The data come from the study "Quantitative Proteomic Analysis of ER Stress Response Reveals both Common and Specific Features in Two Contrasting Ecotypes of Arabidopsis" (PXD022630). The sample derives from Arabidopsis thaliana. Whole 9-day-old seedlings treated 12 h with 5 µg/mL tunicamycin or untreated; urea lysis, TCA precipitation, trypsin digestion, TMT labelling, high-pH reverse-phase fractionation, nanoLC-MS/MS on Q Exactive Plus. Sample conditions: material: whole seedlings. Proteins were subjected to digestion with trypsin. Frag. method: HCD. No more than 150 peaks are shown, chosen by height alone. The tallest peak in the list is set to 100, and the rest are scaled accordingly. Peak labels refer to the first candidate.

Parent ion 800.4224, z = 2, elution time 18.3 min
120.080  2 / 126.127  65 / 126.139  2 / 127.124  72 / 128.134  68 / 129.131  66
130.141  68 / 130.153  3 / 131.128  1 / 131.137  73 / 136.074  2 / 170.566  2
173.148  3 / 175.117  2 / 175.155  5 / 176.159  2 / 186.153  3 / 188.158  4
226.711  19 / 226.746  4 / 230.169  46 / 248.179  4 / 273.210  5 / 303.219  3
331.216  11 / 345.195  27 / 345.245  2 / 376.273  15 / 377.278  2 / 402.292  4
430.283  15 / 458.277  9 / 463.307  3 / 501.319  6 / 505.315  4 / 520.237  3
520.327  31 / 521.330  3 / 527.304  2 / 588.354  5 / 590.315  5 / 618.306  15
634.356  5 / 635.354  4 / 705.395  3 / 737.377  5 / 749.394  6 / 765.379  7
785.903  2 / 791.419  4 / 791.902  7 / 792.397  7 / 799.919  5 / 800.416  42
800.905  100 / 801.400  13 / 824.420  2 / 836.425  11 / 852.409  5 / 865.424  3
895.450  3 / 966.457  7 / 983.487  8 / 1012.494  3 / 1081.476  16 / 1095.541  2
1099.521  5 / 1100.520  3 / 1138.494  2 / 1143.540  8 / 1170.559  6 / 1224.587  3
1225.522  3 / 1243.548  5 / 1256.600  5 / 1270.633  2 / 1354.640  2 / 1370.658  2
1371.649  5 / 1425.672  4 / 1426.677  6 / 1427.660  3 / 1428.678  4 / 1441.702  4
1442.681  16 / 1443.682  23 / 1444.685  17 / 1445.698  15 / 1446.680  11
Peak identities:
m/z 376.273: y1
m/z 505.315: y2
m/z 634.356: y3
m/z 705.395: y4
m/z 865.424: y5
m/z 1012.494: y6
m/z 1099.521: y7
m/z 1170.559: y8
m/z 331.216: b1
m/z 430.283: b2
m/z 501.319: b3
m/z 588.354: b4
m/z 895.450: b6
m/z 303.219: a1
m/z 402.292: a2
m/z 791.419: precursor-18^2
m/z 791.902: precursor-17^2
m/z 800.416: precursor^2
m/z 120.080: immonium F
m/z 230.169: cleaved tag
m/z 126.127: reporter ion
m/z 127.124: reporter ion
m/z 128.134: reporter ion
m/z 129.131: reporter ion
m/z 130.141: reporter ion
m/z 131.137: reporter ion
m/z 377.278: y1 iso1
m/z 792.397: precursor-17^2 iso1
m/z 1100.520: y7 iso1
Likeliest peptide: [TMT6plex]-TVASFC[Carbamidomethyl]AEEK[TMT6plex] (prob. 99%)
Mods: a TMT 6/10/11-plex tag on the N-terminus, carbamidomethylation on C6 and a TMT 6/10/11-plex tag on K10
Calculated mass: 1598.8380 Da
Error: -4.8 ppm
Share of listed intensity explained: 55%
Bonds covered: 9 of 9
Precursor neutral mass: 1598.830 Da
Residues whose order the peaks leave open: none
Probable second peptide in the scan: [TMT6plex]-DIC[Carbamidomethyl]FSNDGSK[TMT6plex]/2 at m/z 800.90, with b2 458.277, y2 463.307, y3 520.327, b3 618.306, y4 635.354, y5 749.394, b4 765.379, y6 836.425, b5 852.409, b6 966.457, y7 983.487, b7 1081.476, b8 1138.494, b9 1225.522, y9 1256.600